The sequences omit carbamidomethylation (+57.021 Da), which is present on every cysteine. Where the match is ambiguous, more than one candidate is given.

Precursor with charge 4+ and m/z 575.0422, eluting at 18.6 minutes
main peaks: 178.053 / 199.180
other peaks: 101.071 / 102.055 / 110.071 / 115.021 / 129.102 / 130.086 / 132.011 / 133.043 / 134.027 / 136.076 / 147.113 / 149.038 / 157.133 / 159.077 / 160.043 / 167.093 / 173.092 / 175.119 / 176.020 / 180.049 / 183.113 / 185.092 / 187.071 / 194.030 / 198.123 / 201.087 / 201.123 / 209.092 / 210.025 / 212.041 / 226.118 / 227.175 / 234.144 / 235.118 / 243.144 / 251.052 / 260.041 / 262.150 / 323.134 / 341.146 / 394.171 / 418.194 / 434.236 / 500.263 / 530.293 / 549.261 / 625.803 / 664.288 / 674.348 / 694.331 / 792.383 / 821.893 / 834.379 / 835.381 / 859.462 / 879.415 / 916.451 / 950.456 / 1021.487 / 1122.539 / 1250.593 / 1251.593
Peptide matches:
- LIADNKPSAHGATAASKDDATSR, probability 0.99
Modifications: none; Theoretical neutral mass: 2296.1408 Da; Precursor mass error: -0.5 ppm; Backbone bonds with an ion: 14 of 22; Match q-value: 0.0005; Order not shown by the fragments: A3-K6, P7-A9, G11-A12, A20-T21
Marked peaks: 110.071 Imm-H; 175.119 y1; 199.180 a2; 227.175 b2; 262.150 y2; 434.236 y4; 549.261 y5; 625.803 y13^2+; 664.288 y6; 674.348 b14^2+; 694.331 y14^2+; 792.383 y7; 821.893 y17^2+; 879.415 y8; 950.456 y9; 1021.487 y10; 1122.539 y11; 1250.593 y13; 1251.593 y13 M+1

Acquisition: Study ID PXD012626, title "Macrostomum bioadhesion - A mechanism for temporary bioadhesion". The sample is from Macrostomum lignano. Sample conditions: strain: DV1; material: adhesive footprints. Protein cleavage by trypsin. Instrument and fragmentation method: Q Exactive, HCD.